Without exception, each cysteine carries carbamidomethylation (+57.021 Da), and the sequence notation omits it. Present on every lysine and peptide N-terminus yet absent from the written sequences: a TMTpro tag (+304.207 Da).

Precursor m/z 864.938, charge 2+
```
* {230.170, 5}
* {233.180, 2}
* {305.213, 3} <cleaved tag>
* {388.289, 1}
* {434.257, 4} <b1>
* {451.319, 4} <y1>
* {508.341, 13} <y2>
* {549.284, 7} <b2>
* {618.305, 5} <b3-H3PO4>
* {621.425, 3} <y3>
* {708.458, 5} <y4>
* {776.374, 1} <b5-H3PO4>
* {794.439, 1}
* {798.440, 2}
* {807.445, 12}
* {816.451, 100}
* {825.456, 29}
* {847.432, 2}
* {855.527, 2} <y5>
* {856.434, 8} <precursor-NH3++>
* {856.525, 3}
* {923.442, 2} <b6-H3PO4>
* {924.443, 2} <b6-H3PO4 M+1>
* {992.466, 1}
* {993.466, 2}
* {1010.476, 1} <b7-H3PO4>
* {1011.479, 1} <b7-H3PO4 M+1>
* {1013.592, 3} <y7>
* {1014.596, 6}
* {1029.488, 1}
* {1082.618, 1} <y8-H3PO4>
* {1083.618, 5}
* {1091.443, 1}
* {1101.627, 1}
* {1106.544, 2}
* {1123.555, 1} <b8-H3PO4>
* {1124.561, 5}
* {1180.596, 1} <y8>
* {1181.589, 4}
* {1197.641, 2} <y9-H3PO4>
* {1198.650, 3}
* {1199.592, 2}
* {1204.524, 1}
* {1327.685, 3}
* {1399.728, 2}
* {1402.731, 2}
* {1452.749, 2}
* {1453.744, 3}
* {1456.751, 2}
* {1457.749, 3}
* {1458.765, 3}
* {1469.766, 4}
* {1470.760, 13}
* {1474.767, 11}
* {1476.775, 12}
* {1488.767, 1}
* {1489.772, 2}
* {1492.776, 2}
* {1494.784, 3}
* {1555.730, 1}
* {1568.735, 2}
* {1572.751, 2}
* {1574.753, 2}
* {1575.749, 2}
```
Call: EDS(ph)GTFSLGK
Certainty: very likely, 95%
Modified residues: phosphorylation on S3
Share of listed intensity explained: 21%
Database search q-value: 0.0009
Protein match: Interferon-inducible double-stranded RNA-dependent protein kinase activator A (PRKRA, O75569)
Residues: 16-25
Protein's organism: Homo sapiens
Order taken from the database: G4-T5

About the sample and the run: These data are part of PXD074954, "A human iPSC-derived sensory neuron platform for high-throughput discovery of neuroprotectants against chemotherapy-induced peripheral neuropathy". The sample comes from Homo sapiens. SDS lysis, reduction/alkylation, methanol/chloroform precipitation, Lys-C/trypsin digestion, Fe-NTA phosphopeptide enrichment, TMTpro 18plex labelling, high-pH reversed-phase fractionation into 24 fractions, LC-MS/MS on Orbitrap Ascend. Experimental condition: run type: fraction series; extract: Fe-NTA phosphopeptide enrichment; fraction: 8. The proteins had been digested by trypsin. Spectra were acquired by HCD fragmentation; the instrument was Orbitrap Ascend.